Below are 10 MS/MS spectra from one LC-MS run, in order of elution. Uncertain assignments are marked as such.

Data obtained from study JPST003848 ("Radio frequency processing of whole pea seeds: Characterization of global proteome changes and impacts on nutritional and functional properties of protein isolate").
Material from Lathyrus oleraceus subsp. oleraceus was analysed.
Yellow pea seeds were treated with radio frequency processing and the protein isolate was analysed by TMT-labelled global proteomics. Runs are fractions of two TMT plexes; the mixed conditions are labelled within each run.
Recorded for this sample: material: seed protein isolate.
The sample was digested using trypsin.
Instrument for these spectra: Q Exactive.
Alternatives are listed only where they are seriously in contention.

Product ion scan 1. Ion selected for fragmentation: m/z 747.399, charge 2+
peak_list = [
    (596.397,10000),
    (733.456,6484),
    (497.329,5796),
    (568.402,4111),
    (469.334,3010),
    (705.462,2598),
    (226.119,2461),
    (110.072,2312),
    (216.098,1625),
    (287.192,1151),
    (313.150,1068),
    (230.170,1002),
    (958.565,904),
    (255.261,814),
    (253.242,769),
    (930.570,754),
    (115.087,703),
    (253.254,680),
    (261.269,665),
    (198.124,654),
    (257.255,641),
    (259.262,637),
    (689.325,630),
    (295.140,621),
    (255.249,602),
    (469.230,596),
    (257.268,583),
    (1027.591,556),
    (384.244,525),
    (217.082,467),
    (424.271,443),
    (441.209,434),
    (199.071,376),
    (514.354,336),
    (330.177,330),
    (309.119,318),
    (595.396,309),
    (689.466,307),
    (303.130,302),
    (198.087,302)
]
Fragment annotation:
110.07 → immonium H
198.12 → int(PQ-28)
216.10 → y2-18
217.08 → y2-17
226.12 → int(PQ)
230.17 → cleaved tag
287.19 → b1
295.14 → int(PQS-18)
303.13 → y3-18
313.15 → int(PQS)
384.24 → b2
441.21 → int(PQSQ)
469.33 → a3
497.33 → b3
568.40 → a4
596.40 → b4
705.46 → a5
733.46 → b5
930.57 → a7
958.57 → b7
1027.59 → b8-18
Likeliest peptide: [TMT6plex]-GPLVHPQSQSQS [confident]

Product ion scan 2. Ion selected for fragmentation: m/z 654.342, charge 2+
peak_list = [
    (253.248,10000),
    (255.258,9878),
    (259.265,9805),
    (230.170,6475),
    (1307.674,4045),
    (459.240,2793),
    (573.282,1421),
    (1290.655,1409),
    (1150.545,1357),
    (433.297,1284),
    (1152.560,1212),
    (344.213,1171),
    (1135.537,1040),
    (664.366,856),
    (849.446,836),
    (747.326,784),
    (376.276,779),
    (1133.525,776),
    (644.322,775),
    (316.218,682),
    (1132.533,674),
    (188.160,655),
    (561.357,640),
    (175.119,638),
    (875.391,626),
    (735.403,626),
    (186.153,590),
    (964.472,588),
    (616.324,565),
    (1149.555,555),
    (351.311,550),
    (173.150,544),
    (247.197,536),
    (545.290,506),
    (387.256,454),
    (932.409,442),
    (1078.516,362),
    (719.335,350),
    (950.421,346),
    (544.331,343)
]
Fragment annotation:
230.17 → cleaved tag
316.22 → a1
344.21 → b1
376.28 → y1
433.30 → y2
459.24 → b2
544.33 → y3-17
545.29 → a3
561.36 → y3
573.28 → b3
616.32 → a4
644.32 → b4
664.37 → y4
719.34 → a5
735.40 → y5
747.33 → b5
849.45 → y6
875.39 → b6
932.41 → b7
964.47 → y7
1307.67 → prec
Likeliest peptide: [+229.1629]-NDNACQGK[+229.1629] [fairly confident]

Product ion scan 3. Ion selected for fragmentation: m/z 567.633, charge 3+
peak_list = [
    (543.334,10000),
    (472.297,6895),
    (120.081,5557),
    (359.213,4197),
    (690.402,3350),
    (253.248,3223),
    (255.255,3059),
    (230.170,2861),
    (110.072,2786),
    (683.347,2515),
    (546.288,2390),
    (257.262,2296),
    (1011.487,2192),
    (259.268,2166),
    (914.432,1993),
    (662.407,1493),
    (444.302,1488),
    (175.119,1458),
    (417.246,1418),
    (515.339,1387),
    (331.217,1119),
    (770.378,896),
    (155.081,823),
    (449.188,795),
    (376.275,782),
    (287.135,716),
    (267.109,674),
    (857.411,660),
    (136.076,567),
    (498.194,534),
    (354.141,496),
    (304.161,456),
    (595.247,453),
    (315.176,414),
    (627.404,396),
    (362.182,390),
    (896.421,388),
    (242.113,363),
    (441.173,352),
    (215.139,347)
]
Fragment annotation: none made
Likeliest peptide: unknown

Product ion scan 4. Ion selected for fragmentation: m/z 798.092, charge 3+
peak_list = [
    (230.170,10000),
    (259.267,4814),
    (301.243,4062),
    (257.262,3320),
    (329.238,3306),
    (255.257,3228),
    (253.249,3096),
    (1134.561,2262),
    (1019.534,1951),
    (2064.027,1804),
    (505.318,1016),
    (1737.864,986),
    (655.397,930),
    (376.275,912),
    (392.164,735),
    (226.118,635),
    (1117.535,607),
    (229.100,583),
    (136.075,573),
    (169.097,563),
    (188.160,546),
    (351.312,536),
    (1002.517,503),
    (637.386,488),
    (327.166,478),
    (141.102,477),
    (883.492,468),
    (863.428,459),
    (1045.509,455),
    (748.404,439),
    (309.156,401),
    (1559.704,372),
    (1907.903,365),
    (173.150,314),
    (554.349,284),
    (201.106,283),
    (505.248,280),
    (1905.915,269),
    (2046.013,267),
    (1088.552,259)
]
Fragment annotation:
136.08 → immonium Y
226.12 → int(PAG)
230.17 → cleaved tag
301.24 → a1
327.17 → int(PAGT)
329.24 → b1
376.28 → y1
392.16 → int(PMY)
505.25 → int(PMYL)
505.32 → y2
554.35 → b4
637.39 → b5-18
655.40 → b5
748.40 → y4
863.43 → y5
883.49 → b7
1019.53 → y6
1117.54 → y7-17
1134.56 → y7
1737.86 → y12
2046.01 → y16-18
2064.03 → y16
Likeliest peptide: [TMT6plex]-VPAGTPMYLVN[Deamidated]RDENEK[TMT6plex] [confident]

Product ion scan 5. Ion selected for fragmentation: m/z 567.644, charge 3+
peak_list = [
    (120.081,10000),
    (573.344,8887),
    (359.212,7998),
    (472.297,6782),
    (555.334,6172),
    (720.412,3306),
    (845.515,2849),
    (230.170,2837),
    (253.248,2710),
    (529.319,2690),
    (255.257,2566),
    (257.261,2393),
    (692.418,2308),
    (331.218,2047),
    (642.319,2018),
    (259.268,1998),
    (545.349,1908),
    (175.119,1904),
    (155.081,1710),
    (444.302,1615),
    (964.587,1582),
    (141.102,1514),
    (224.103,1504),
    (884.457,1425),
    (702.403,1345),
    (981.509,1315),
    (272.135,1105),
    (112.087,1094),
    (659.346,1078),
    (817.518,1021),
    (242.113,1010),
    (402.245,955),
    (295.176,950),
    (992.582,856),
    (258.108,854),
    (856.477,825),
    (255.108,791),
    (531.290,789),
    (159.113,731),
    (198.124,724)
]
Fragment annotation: none made
Likeliest peptide: no confident match

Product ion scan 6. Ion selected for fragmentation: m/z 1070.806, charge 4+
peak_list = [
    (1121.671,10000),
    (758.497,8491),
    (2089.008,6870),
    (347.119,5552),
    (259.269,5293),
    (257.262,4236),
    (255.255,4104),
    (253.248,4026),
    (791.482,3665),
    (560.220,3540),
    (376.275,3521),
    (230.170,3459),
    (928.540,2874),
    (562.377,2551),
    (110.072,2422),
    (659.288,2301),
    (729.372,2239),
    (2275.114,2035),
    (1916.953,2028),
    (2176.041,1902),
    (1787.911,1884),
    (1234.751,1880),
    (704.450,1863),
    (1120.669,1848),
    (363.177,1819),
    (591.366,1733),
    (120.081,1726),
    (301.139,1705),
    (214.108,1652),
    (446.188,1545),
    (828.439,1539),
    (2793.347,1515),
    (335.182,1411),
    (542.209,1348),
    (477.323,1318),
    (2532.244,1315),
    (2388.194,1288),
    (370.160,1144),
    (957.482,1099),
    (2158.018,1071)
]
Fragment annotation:
110.07 → immonium H
120.08 → immonium F
230.17 → cleaved tag
376.28 → y1
477.32 → y2
591.37 → y3
704.45 → y4
729.37 → b5
791.48 → y5
828.44 → b6
928.54 → y6
957.48 → b7
1787.91 → b12
1916.95 → b13
2089.01 → b15
2158.02 → b16-18
2176.04 → b16
2275.11 → b17
2388.19 → b18
2532.24 → b20
2793.35 → b22
Likeliest peptide: [TMT6plex]-GGQQEVESEEQK[TMT6plex]EGN[Deamidated]SVLSGFNVEFLAHSLNTK[TMT6plex] [fairly confident]; alternatively [TMT6plex]-GGQQEVESEEQ[Deamidated]K[TMT6plex]EGNSVLSGFNVEFLAHSLNTK[TMT6plex] [doubtful]
The doubt is over which residue is modified.

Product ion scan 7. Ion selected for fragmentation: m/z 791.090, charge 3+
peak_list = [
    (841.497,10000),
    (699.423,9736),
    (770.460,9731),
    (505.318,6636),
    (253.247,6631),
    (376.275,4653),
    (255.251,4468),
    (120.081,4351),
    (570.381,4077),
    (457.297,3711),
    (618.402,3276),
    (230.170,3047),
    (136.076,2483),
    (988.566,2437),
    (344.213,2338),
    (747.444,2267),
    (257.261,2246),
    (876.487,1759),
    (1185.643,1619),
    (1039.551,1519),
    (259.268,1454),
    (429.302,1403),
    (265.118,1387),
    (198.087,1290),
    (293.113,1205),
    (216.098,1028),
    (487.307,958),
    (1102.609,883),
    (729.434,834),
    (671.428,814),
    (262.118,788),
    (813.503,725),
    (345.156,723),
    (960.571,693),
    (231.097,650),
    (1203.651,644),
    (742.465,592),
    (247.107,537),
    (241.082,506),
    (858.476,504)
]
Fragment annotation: none made
Likeliest peptide: not identified

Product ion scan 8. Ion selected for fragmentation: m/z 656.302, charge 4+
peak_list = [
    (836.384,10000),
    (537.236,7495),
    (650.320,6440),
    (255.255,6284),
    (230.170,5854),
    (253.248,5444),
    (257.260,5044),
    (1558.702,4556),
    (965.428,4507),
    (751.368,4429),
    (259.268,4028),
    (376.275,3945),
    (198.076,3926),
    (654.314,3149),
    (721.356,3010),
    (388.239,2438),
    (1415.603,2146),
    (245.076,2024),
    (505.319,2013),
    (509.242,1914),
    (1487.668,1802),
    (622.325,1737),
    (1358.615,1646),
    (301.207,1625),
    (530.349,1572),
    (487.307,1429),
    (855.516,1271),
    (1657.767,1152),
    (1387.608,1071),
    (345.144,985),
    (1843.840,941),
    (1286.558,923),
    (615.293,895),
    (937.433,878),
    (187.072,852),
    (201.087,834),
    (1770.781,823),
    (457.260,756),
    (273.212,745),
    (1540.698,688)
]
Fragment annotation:
187.07 → int(AD)
230.17 → cleaved tag
245.08 → int(DE)
273.21 → a1
301.21 → b1
376.28 → y1
388.24 → b2
487.31 → y2-18
505.32 → y2
509.24 → a3
537.24 → b3
622.33 → a4
650.32 → b4
654.31 → y3
721.36 → b5
751.37 → y4
836.38 → b6
937.43 → a7
965.43 → b7
1286.56 → b10
1387.61 → a11
1415.60 → b11
1487.67 → y10
1540.70 → y11-18
1558.70 → y11
1657.77 → y12
1770.78 → b14
Likeliest peptide: [TMT6plex]-ASC[Methylthio]LADEVAEEIQNTPC[Methylthio]EK[TMT6plex] with a sodium ion in place of a proton (+21.982 Da); the site is not settled [tentative]

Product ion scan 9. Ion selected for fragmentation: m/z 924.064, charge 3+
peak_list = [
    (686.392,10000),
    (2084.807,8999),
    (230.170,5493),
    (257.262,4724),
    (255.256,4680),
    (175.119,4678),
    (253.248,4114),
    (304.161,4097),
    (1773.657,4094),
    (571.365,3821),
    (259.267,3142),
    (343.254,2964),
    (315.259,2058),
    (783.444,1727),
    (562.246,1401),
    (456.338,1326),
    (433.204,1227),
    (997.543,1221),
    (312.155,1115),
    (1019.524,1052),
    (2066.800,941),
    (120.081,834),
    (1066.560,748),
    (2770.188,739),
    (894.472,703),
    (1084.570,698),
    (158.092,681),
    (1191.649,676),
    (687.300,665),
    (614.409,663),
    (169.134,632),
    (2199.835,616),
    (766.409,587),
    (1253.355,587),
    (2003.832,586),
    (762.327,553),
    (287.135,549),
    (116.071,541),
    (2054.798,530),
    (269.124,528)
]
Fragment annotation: none made
Likeliest peptide: not identified

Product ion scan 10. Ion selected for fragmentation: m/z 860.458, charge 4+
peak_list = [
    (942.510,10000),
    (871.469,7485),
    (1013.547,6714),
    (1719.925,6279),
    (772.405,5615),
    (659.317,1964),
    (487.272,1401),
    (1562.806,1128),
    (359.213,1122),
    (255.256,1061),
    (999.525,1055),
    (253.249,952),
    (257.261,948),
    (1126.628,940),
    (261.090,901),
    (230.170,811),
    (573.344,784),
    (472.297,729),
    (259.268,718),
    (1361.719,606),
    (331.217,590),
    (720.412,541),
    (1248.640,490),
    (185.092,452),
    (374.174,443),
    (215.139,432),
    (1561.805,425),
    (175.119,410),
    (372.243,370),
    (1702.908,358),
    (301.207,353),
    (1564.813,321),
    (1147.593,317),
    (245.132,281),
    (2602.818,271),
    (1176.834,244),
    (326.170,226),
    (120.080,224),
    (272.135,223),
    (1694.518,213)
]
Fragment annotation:
120.08 → immonium F
175.12 → y1
215.14 → int(TL)
230.17 → cleaved tag
301.21 → b1
772.41 → b5
871.47 → b6
942.51 → b7
1013.55 → b8
1248.64 → y21^2+
Likeliest peptide: [+229.1629]-AQEDVVAAC[+45.9877]NDYGIK[+229.1629]VTLFHGRGGSIGR at M+1 [tentative]